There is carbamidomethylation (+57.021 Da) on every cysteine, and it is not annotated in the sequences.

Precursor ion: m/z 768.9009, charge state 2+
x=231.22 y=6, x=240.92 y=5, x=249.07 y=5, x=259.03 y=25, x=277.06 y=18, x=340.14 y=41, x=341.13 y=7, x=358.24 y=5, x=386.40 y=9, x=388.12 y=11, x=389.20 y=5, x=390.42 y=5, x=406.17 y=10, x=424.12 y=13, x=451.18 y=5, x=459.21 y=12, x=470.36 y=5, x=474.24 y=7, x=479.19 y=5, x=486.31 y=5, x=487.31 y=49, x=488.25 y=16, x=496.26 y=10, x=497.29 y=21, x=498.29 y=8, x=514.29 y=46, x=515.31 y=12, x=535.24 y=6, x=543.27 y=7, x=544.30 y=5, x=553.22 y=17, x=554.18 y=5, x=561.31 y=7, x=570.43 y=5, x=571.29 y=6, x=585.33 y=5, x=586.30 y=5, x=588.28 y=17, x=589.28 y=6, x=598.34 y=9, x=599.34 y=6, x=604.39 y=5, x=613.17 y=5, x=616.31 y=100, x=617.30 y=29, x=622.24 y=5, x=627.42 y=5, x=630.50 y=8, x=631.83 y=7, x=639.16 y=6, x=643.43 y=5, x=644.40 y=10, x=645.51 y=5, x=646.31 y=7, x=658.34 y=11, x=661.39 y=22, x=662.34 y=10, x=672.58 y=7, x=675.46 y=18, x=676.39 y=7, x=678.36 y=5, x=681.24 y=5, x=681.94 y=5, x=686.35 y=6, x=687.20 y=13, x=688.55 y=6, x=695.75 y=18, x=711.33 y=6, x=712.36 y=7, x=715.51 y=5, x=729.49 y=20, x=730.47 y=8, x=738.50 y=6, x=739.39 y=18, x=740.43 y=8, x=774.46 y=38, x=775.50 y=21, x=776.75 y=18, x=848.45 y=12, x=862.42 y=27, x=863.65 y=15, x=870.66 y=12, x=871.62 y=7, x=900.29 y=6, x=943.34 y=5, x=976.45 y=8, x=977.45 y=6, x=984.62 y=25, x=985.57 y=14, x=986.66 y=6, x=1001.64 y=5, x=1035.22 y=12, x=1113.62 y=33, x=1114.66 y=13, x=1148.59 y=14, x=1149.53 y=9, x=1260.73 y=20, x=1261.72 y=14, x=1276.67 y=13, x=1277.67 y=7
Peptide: IFKTANVPIEFEE
Assignment confidence: very high, 99%
Formula: C72H109N15O22 | Calculated mass: 1535.7872 Da | Error: +0.1 ppm | Matched intensity: 33% | Bonds covered: 9 of 12 | From protein: Isocitrate dehydrogenase [NAD] subunit 1, mitochondrial (idh1, O13696) | Order not shown by the fragments: T4-A5, P8-I9
Annotation:
774.46	b7
1113.62	b10
862.42	y7
984.62	b9
259.03	y2-H2O
775.50	b7 iso1
1260.73	b11
675.46	b6
277.06	y2
553.22	y4
1261.72	b11 iso1
1148.59	y10
985.57	b9 iso1
424.12	y3
1114.66	b10 iso1
1276.67	y11
658.34	b6-NH3
406.17	y3-H2O
1149.53	y10 iso1
976.45	y8
561.31	b5
676.39	b6 iso1
543.27	b5-H2O
1277.67	y11 iso1
712.36	y12++
535.24	y4-H2O
977.45	y8 iso1
554.18	y4 iso1

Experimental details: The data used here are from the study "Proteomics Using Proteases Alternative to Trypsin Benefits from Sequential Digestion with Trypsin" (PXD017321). Sample origin: Schizosaccharomyces pombe OY26. The sample: strain: oy26; material: whole cell lysate; extract: in-gel digest with GluC. Proteins were cut into peptides with Glu-C. Spectra were acquired by CID fragmentation; the instrument was LTQ Orbitrap Elite. MS2 resolution: low (0.5 m/z tolerance).